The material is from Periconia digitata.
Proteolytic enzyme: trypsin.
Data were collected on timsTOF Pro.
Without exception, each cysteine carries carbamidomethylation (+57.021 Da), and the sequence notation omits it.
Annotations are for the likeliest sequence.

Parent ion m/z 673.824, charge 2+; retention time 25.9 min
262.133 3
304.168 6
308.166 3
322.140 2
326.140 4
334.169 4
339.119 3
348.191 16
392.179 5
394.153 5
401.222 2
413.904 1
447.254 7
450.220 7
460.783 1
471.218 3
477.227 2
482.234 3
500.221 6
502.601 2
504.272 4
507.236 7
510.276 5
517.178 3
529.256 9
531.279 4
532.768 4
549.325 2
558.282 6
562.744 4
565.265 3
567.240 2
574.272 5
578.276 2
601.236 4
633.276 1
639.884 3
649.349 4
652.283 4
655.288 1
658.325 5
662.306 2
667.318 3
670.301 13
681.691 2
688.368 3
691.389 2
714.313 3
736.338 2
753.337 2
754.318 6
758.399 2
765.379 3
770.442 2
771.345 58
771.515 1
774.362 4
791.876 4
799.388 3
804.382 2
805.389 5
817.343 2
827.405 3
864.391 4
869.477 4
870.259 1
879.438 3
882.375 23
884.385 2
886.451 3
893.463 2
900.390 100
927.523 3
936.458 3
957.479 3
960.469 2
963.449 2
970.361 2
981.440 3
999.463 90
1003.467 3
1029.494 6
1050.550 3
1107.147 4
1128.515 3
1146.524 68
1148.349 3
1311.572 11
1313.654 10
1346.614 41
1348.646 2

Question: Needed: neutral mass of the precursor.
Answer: M = (m/z − 1.00728) × 2 = 1345.633 Da.

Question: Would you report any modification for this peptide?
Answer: No, none to report.

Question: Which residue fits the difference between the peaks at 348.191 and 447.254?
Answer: Taking the difference yields 99.063, in agreement with valine (V), residue mass 99.068.

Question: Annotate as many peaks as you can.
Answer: 322.140 -> internal TYG | 348.191 -> b3 | 447.254 -> b4 | 450.220 -> y4 | 507.236 -> y5 | 558.282 -> b5-18 | 565.265 -> y10-17^2+ | 652.283 -> y6-18 | 670.301 -> y6 | 753.337 -> y7-18 | 754.318 -> y7-17 | 771.345 -> y7 | 879.438 -> b8-18 | 882.375 -> y8-18 | 900.390 -> y8 | 981.440 -> y9-18 | 999.463 -> y9 | 1128.515 -> y10-18 | 1146.524 -> y10

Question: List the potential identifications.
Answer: {"SLFVETYGTSDK": "firm"}